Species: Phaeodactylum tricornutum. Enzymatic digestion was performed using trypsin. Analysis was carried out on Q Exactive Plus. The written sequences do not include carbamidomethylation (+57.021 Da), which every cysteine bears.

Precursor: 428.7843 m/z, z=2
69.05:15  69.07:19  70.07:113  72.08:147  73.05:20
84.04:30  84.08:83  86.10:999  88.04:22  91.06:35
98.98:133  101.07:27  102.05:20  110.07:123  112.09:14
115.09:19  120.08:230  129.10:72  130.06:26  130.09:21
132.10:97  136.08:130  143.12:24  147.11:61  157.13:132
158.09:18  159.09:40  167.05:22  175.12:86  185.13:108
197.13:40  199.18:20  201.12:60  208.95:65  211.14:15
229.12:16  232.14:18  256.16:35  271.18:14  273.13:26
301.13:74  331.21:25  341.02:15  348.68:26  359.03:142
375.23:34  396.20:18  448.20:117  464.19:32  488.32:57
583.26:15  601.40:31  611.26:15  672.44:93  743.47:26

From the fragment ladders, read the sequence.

Precursor record: m/z 428.7843 | charge 2+ | neutral mass 855.554 Da.

y series, C-terminal end first, starting from the mass of water plus a proton (19.018):
y1 175.12: +156.10 = R
y3 375.23: +200.11 = a gap that could be L/I + S, or T + V
y4 488.32: +113.09 = L/I
y5 601.40: +113.08 = L/I
y6 672.44: +71.04 = A
y7 743.47: +71.03 = A
Between the last y ion and the whole peptide (MH+): 113.09 = L/I

b ions: N-terminus first, starting mass one proton (1.007):
b2 185.13: +184.12 = a gap that could be A + L/I
b3 256.16: +71.03 = A

Sequence with mass gaps: LAALL<200.11>R. Each L may be isoleucine.

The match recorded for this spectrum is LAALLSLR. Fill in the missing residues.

200.11 = SL (calculated 200.116)
Whole peptide: calculated 855.554 Da, measured 855.554.

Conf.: 99%
Annotation: 86.10 (imm L/I); 112.09 (imm R-NH3); 157.13 (a2); 158.09 (y1-NH3); 175.12 (y1); 185.13 (b2); 201.12 (internal-LS); 256.16 (b3); 271.18 (y2-NH3); 375.23 (y3); 488.32 (y4); 601.40 (y5); 672.44 (y6); 743.47 (y7)